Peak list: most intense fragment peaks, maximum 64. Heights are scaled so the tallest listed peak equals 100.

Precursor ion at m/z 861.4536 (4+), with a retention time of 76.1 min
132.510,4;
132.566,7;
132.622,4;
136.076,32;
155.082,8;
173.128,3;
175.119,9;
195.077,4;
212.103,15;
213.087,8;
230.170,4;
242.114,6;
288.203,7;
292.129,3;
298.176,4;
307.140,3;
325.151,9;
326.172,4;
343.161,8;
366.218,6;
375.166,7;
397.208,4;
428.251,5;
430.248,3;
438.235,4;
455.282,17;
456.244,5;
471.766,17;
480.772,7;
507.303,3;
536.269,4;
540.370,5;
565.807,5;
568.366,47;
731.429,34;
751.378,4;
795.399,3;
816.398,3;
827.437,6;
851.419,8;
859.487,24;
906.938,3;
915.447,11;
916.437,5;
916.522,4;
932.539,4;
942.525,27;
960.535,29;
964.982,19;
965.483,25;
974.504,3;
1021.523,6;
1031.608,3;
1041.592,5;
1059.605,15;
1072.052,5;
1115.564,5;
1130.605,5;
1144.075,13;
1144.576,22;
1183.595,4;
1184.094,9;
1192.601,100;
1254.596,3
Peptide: (+229.16)-PQLYQTVPGSTIVQAEQQDRFPQQGELR (confident)
Formula: C148[13C]4H241N42[15N]O48
Precursor error: +0.3 ppm
Explained intensity: 80%
Protein: Phycobiliprotein ApcE (apcE, P28035)
Location: 14-41
Species: Synechococcus sp.
Precursor neutral mass: 3441.785 Da
Peak annotations: 175.12: y1, 288.20: y2, 827.44: y7, 974.50: y8, 1130.61: y9, 565.81: y9 2+, 751.38: y12 2+, 851.42: y14 2+, 915.45: y15 2+, 964.98: y16 2+, 1021.52: y17 2+, 1072.05: y18 2+, 1115.56: y19 2+, 1144.08: y20 2+, 1192.60: y21 2+, 795.40: y21 3+, 455.28: b2, 568.37: b3, 731.43: b4, 859.49: b5, 960.54: b6, 1059.61: b7, 906.94: y15-NH3 2+, 1183.60: y21-H2O 2+, 1184.09: y21-NH3 2+, 942.53: b6-H2O, 1041.59: b7-H2O, 540.37: a3, 932.54: a6, 1031.61: a7, 155.08: int PG, 242.11: int PGS, 292.13: int YQ, 298.18: int TVP, 343.16: int PGST, 456.24: int PGSTI, 136.08: imm. Y, 230.17: whole tag, 965.48: y16 2+ iso1, 1144.58: y20 2+ iso1

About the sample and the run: The material is from Synechococcus elongatus PCC 7942 = FACHB-805. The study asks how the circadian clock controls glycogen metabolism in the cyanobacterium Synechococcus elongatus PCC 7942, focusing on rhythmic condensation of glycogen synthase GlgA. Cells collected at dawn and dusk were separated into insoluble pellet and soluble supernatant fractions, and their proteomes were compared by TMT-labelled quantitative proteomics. Experimental condition: strain: PCC 7942; time: dawn; extract: insoluble pellet fraction. The protease used was trypsin. Acquisition details: instrument Orbitrap Fusion Lumos, fragmentation HCD.